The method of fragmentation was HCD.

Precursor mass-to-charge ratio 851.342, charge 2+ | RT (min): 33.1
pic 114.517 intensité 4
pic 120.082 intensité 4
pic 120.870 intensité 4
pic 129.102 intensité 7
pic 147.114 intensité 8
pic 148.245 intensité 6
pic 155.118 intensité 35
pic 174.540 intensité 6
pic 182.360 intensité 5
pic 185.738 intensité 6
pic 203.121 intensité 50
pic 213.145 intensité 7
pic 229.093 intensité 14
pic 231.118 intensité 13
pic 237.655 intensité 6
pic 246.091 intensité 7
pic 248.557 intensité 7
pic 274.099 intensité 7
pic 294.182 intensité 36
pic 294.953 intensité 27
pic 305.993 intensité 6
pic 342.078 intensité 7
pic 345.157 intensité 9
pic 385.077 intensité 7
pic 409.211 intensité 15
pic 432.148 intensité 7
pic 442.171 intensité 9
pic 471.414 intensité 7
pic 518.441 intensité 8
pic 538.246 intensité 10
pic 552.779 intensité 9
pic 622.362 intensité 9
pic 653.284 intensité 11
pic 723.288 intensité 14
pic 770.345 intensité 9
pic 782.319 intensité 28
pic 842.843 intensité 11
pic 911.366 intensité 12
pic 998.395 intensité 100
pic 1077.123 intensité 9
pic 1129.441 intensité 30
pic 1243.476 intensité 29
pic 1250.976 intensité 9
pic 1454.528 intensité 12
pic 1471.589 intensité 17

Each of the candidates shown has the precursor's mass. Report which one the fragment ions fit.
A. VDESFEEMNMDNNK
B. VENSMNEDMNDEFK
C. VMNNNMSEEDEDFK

VMNNNMSEEDEDFK, candidate C.

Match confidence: 0.99
Interpreted peaks: 120.082 (imm F), 129.102 (y1-H2O), 147.114 (y1), 203.121 (a2), 229.093 (int(NN)), 231.118 (b2), 246.091 (int(MN)), 294.182 (y2), 345.157 (b3), 409.211 (y3), 442.171 (b4-NH3), 538.246 (y4), 653.284 (y5), 782.319 (y6), 842.843 (prec-NH3^2+), 911.366 (y7), 998.395 (y8), 1129.441 (y9), 1243.476 (y10), 1454.528 (y12-NH3), 1471.589 (y12)